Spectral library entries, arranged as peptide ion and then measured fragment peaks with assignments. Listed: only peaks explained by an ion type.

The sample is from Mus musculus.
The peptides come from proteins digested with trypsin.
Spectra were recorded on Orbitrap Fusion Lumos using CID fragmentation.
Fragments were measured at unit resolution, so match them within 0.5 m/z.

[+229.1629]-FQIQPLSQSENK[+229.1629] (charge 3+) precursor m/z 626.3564
376.29	57	y1
422.38	29	b5^2+
478.65	27	b6^2+
490.33	73	y2
522.59	36	b7^2+
566.52	58	y8^2+
577.55	31	b8-18^2+
619.34	30	y3
706.44	42	y4
707.39	24	y4 isotope
746.44	100	b4
956.53	31	b6
ID confidence: confident

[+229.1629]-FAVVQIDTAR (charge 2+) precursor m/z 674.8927
347.14	76	y3
377.23	49	b1
448.25	32	b2
547.27	60	b3
646.28	46	b4
665.87	77	precursor-18^2+
774.44	54	b5
901.46	47	y8
972.51	49	y9
1002.51	100	b7
ID confidence: confident

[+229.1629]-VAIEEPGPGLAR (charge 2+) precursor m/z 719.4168
301.21	12	a1
329.20	22	b1
400.28	20	b2
513.37	25	b3 or y5
642.40	38	b4
667.37	97	y7
668.44	11	y7 isotope
710.31	25	precursor-18^2+
743.47	11	a5
771.34	100	b5
772.32	10	b5 isotope
796.43	26	y8
925.48	28	y9 or b7
1038.48	16	y10
1109.53	51	y11
1110.55	9	y11 isotope
1263.61	9	b11
ID confidence: confident

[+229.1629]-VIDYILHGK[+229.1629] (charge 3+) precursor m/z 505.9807
285.73	63	y3^2+
329.23	2	b1
342.29	19	y4^2+
376.28	9	y1
377.23	2	y1 isotope
417.43	3	b5^2+
433.30	100	y2
434.25	14	y2 isotope
442.27	2	b2
480.43	52	y6^2+
500.04	3	precursor-18^3+
542.44	19	b7^2+
557.34	38	b3
558.27	7	b3 isotope
570.35	54	y3
571.31	12	y3 isotope
594.41	2	y8^2+
683.40	9	y4
684.40	3	y4 isotope
720.37	27	b4
721.36	8	b4 isotope
833.43	40	b5
834.43	13	b5 isotope
946.49	42	b6
947.46	16	b6 isotope
ID confidence: confident

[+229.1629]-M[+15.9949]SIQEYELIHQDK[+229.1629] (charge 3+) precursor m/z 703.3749
376.21	51	y1
378.92	92	y4^2+
491.34	67	y2
492.23	23	y2 isotope
499.43	23	b6^2+
563.98	34	b7^2+
602.26	21	y3-17
619.39	100	y3
676.59	94	b9^2+
756.38	98	y4
809.54	50	b11^2+
834.40	30	b5
1126.48	25	b7
1127.47	22	b7 isotope
1239.55	23	b8
1240.62	21	b8 isotope
1352.66	32	b9
1353.61	33	b9 isotope
ID confidence: confident

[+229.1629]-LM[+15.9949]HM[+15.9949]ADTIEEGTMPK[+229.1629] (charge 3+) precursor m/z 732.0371
376.23	3	y1
472.35	4	b2-18
473.27	100	y2
474.20	27	y2 isotope
531.39	5	b7^2+
578.86	6	b8-18^2+
587.91	5	b8^2+
604.36	12	y3
605.39	4	y3 isotope
652.57	14	b9^2+
705.20	18	y4
717.04	29	b10^2+
745.51	12	b11^2+
762.47	10	y5
763.44	3	y5 isotope
787.13	54	b12-18^2+
796.06	39	b12^2+
853.28	17	y13^2+
861.62	48	b13^2+
891.39	4	y6
1020.50	5	y7
ID confidence: confident